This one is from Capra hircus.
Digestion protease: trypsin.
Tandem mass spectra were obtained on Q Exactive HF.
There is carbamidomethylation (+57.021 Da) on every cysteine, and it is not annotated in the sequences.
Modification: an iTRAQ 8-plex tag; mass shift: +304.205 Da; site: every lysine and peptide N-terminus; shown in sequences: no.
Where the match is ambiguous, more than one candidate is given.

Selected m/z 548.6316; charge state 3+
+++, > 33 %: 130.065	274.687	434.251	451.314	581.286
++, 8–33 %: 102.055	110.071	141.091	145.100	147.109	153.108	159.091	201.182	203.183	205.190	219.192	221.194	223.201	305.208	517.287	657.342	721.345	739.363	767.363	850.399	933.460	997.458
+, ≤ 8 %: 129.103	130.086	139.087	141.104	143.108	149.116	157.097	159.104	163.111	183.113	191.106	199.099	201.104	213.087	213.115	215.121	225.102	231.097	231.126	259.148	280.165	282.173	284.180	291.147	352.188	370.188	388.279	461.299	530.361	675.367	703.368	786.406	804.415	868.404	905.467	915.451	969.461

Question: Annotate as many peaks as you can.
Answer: [(102.055, "imm E"), (159.091, "imm W"), (274.687, "y2++"), (305.208, "whole tag"), (434.251, "b1"), (451.314, "y1"), (517.287, "b2-CH4SO"), (581.286, "b2"), (703.368, "b3-CH4SO"), (739.363, "a3"), (767.363, "b3"), (804.415, "b4-CH4SO"), (850.399, "b4-H2O"), (868.404, "b4"), (969.461, "a5"), (997.458, "b5")]

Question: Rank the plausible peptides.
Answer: EM[+15.9949]WTEVPK
Assignment confidence: 0.99

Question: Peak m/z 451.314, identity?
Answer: m/z 451.314 is due to y1, that is, the last residue (K), charge 1+.

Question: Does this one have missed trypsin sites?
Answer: No site was missed.